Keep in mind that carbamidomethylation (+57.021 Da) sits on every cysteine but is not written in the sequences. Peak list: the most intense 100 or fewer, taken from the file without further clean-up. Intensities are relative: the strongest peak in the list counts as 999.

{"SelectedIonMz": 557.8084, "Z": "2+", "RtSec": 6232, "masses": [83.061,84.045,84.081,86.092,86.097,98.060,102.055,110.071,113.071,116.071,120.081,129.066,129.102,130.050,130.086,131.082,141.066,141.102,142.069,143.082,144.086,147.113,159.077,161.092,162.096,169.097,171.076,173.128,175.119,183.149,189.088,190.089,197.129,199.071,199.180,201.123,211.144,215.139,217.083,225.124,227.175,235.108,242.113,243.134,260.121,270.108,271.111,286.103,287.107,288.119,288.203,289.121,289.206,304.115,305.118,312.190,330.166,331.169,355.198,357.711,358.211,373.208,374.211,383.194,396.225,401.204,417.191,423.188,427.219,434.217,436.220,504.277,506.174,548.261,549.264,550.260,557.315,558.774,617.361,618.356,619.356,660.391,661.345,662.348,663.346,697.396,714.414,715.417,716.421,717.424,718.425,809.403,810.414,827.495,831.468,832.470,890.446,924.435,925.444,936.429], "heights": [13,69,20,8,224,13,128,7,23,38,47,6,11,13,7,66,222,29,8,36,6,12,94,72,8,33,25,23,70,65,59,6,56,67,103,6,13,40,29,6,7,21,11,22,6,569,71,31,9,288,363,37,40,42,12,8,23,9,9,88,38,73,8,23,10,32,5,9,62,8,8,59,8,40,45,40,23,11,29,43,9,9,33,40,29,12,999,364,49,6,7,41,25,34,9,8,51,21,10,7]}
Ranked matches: {"ASEIPITDIR": 0.99}
Monoisotopic mass: 1113.6030 Da
Mass error: -0.7 ppm
Share of listed intensity explained: 78%
Backbone bonds with an ion: 7 of 9
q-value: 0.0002
Protein: UDP-N-acetylglucosamine 4,6-dehydratase (inverting) (pseB, O25511)
Residues: 193-202
Taxon: Helicobacter pylori
Observed mass: 1113.602 Da
Peak annotations:
714.414,y6
270.108,b3-H2O
715.417,y6+i
288.203,y2
288.119,b3
86.097,imm L/I
141.066,b2-H2O
102.055,imm E
159.077,b2
357.711,y6(2+)
373.208,a4
271.111,b3-H2O+i
175.119,y1
84.045,imm E-H2O
199.071,internal SE-H2O
131.082,a2
183.149,internal IP-CO
427.219,internal SEIP
504.277,y4
197.129,internal IT-H2O
716.421,y6+2i
809.403,b8-H2O
215.139,internal IT
289.206,y2+i
358.211,y6(2+)+i
289.121,b3+i
827.495,y7
401.204,b4
617.361,y5
217.083,internal SE
330.166,internal SEI
383.194,b4-H2O
243.134,internal EI
211.144,internal IP
331.169,internal SEI+i
374.211,a4+i
142.069,b2-H2O+i
312.190,internal PIT
717.424,y6+3i
225.124,internal EI-H2O
260.121,a3
Further peaks fit a co-eluting peptide: TSDFLNQMR/2 at m/z 556.26, with b2 189.088, b3 304.115, y3 434.217, y4 548.261, y5 661.345

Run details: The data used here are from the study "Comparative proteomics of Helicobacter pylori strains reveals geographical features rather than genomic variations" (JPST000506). Sample details: organism: Helicobacter pylori. The digesting enzyme was trypsin.